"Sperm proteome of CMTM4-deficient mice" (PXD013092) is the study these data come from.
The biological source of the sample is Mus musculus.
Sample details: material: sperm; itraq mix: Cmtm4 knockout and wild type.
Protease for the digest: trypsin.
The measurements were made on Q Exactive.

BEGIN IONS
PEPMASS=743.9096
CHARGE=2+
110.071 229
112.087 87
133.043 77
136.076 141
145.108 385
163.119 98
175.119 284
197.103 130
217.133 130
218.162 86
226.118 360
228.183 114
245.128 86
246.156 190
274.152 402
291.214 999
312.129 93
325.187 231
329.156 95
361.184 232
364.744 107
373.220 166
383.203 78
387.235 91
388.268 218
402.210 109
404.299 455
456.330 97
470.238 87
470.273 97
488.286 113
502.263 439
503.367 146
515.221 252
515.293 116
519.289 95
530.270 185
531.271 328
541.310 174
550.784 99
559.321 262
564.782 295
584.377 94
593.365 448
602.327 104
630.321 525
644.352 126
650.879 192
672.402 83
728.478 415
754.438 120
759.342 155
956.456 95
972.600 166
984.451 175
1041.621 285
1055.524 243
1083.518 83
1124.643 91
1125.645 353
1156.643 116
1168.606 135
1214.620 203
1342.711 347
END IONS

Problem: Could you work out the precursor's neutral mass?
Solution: Result 1485.805 Da; calc: (m/z − 1.00728) × 2.

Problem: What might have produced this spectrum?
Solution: ADDGRPFPQVIK[+144.1021] (near certain, 99%)

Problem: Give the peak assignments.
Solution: {"112.087": "imm R-NH3", "145.108": "tag ion", "291.214": "y(1)", "325.187": "int. PQV", "329.156": "int. DGR", "404.299": "y(2)", "470.238": "int. PFPQ", "503.367": "y(3)", "515.221": "b(5)", "593.365": "y(9)^2", "650.879": "y(10)^2", "728.478": "y(5)", "759.342": "b(7)", "956.456": "a(9)", "972.600": "y(7)", "984.451": "b(9)", "1055.524": "a(10)", "1083.518": "b(10)"}

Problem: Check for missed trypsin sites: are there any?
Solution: The peptide contains none.

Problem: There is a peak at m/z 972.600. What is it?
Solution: The peak at m/z 972.600 comes from y(7), that is, the last 7 residues (PFPQVIK), charge 1+.

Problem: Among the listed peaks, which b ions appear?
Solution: b5, b7, b9 and b10.